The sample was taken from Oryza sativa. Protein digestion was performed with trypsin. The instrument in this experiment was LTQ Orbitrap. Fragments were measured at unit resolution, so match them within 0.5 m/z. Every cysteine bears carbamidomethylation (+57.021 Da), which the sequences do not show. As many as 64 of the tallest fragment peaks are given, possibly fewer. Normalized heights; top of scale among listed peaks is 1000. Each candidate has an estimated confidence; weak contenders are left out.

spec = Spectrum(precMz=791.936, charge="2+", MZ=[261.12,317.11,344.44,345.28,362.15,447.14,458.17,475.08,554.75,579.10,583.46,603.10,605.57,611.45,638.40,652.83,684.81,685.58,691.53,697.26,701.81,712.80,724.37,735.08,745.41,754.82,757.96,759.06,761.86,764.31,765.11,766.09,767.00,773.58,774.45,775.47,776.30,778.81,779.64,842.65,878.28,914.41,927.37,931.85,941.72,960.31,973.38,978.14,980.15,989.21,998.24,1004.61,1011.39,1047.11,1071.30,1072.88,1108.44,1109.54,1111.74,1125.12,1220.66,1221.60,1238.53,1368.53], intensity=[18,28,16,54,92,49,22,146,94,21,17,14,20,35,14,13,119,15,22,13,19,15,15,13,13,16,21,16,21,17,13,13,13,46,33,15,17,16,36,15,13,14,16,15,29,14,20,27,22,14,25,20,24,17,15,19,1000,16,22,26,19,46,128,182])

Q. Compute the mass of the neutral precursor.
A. 1581.857 Da, from (m/z − 1.00728) × 2.

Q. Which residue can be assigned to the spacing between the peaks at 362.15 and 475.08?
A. They sit 112.93 apart, and that matches leucine or isoleucine (L/I) (residue mass 113.08).

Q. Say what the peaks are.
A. y3 345.28, y4 458.17, y8 1011.39, y9 1108.44, y9 2+ 554.75, y10 1221.60, y11 1368.53, y11 2+ 684.81, b3 362.15, b4 475.08, b8 978.14, b10 1238.53, a4 447.14, y9 13C 1109.54

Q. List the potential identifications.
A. TIFIPGYWFLPTK
Probability: 99%